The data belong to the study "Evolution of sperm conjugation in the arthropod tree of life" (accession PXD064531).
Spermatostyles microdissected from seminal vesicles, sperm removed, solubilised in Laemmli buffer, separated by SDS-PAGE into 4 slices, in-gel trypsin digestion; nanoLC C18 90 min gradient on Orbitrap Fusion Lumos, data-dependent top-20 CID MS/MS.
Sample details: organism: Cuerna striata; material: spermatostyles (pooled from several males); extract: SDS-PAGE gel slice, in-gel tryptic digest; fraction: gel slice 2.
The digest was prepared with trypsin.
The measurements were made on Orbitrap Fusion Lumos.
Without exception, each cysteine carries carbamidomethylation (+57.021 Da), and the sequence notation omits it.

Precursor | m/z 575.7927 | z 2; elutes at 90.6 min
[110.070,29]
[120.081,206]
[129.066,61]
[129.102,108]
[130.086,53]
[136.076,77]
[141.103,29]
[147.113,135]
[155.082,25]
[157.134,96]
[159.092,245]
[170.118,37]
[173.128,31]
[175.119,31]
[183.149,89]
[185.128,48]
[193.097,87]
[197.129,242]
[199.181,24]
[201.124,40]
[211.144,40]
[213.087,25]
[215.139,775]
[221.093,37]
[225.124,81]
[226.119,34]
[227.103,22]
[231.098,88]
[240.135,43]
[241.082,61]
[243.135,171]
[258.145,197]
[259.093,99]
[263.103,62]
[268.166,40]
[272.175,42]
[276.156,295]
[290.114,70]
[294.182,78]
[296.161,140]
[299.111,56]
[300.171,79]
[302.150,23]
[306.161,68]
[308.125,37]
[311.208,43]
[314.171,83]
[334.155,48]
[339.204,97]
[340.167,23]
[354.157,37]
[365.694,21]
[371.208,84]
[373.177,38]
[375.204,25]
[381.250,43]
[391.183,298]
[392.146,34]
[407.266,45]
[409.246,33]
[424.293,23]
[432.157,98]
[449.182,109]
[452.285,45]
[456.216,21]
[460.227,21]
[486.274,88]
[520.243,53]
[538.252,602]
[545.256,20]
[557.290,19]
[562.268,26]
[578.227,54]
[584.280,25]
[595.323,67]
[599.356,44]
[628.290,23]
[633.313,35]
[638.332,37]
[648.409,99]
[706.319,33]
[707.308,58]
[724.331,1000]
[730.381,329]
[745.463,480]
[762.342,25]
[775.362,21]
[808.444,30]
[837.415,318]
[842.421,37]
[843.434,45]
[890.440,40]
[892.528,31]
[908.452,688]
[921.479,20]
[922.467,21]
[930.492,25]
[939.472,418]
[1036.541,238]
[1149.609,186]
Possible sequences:
#1 EIALWFDEK - very strong
Modified residues: none
Elemental formula: C55H79N11O16
Theoretical neutral mass: 1149.5706 Da
Mass error: +0.2 ppm
Intensity explained: 60%
Bonds covered: 7 of 8
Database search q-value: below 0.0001
From protein: Nucleoside diphosphate kinase (g.6984, A0A1B6FKS2)
Position in protein: 146-154
Measured neutral mass: 1149.571 Da
Order taken from the database: E1-I2
Marked peaks: 147.113 = y1, 276.156 = y2, 391.183 = y3, 538.252 = y4, 724.331 = y5, 837.415 = y6, 908.452 = y7, 243.135 = b2, 314.171 = b3, 129.102 = y1-H2O, 130.086 = y1-NH3, 258.145 = y2-H2O, 373.177 = y3-H2O, 520.243 = y4-H2O, 706.319 = y5-H2O, 707.308 = y5-NH3, 354.157 = y5-NH3²⁺, 890.440 = y7-H2O, 225.124 = b2-H2O, 296.161 = b3-H2O, 409.246 = b4-H2O, 595.323 = b5-H2O, 215.139 = a2, 157.134 = int(IA-CO), 185.128 = int(IA), 263.103 = int(FD), 272.175 = int(LW-CO), 300.171 = int(LW), 306.161 = int(WF-CO), 334.155 = int(WF), 371.208 = int(ALW), 392.146 = int(FDE), 449.182 = int(WFD), 562.268 = int(LWFD), 578.227 = int(WFDE), 120.081 = immonium F, 159.092 = immonium W